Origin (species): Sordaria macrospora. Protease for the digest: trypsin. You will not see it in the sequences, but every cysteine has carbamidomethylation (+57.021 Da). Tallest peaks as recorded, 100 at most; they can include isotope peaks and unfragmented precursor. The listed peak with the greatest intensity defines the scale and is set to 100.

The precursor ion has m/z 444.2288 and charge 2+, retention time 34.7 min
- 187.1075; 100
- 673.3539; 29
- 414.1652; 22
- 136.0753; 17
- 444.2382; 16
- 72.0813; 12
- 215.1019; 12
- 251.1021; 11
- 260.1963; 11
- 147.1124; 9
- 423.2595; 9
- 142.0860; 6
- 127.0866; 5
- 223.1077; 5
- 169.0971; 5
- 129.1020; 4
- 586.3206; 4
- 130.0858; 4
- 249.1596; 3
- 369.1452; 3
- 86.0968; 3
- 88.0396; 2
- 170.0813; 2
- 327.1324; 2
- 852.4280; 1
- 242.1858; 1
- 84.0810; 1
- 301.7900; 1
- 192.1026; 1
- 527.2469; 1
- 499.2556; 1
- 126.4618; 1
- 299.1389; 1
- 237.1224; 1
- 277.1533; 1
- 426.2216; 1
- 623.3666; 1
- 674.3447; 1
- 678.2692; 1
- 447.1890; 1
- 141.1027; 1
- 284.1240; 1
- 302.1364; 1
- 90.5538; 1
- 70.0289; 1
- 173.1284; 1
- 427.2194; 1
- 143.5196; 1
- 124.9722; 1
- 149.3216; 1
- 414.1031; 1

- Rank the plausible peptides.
  DVSYYIK, 99%

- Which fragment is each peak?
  {"187.11": "a2", "673.35": "y5", "414.17": "internal-SYY", "136.08": "imm. Y", "72.08": "imm. V", "215.10": "b2", "251.10": "internal-SY", "260.20": "y2", "147.11": "y1", "423.26": "y3", "223.11": "internal-SY-CO", "129.10": "y1-H2O", "586.32": "y4", "130.09": "y1-NH3", "249.16": "internal-YI-CO", "86.10": "imm. L/I", "88.04": "a1", "327.13": "internal-YY", "242.19": "y2-H2O", "84.08": "imm. K-NH3", "527.25": "internal-SYYI", "299.14": "internal-YY-CO", "277.15": "internal-YI", "447.19": "b4-H2O", "284.12": "b3-H2O", "302.14": "b3"}